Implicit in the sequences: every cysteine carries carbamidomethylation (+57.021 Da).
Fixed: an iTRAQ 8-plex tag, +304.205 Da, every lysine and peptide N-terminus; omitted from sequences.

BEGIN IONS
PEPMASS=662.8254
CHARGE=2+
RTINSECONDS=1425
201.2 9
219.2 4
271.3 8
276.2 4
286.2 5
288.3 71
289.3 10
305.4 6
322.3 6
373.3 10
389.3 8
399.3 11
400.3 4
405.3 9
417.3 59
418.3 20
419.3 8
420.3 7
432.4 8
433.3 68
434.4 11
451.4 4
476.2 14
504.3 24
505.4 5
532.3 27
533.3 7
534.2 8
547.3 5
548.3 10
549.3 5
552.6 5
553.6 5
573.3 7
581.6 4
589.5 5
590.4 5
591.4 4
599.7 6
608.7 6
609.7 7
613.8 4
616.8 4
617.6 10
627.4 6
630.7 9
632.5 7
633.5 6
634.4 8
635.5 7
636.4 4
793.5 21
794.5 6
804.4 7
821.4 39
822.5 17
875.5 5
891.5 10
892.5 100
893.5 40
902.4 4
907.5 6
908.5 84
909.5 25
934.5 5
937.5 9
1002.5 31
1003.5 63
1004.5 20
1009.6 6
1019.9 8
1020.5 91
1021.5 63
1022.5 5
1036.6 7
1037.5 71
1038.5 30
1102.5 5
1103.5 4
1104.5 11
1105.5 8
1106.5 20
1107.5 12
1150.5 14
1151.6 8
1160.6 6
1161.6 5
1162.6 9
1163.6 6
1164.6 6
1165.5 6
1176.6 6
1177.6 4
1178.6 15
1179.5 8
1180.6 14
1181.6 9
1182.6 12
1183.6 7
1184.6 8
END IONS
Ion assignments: y2 at 288.3, y3 at 417.3, y4 at 532.3, y6 at 821.4, y7 at 892.5, b1 at 433.3, b2 at 504.3, b4 at 793.5, b5 at 908.5, b6 at 1037.5, b7 at 1150.5, y2-NH3 at 271.3, y3-H2O at 399.3, y6-NH3 at 804.4, y7-NH3 at 875.5, b5-NH3 at 891.5, b6-NH3 at 1020.5, a1 at 405.3, a6 at 1009.6, y3 isotope at 418.3, b1 isotope at 434.4, b2 isotope at 505.4, y4 isotope at 533.3, b4 isotope at 794.5, y6 isotope at 822.5, y7 isotope at 893.5, b5 isotope at 909.5, b6-NH3 isotope at 1021.5, b6 isotope at 1038.5, b7 isotope at 1151.6
Proposed sequence: QACEDELR 98%
Elemental formula: C46[13C]7H89N16[15N]O20S
Calculated mass: 1323.6396 Da
Precursor mass error: -2.5 ppm
Bond coverage: 6 of 7
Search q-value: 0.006
Protein match: E3 ubiquitin-protein ligase BRE1B (Rnf40, Q8CJB9)
Position in protein: 67-74
Precursor neutral mass: 1323.636 Da
Residues whose order the peaks leave open: C3-E4

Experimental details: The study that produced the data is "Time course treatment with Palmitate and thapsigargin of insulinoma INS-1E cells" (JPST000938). Species of origin: Rattus rattus. Sample conditions: material: INS-1E insulinoma cells; strain: INS-1E. The enzyme used for digestion was trypsin. The peptide ions were fragmented by CID; the mass spectrometer was LTQ Orbitrap Velos. MS2 resolution: low (0.5 m/z tolerance).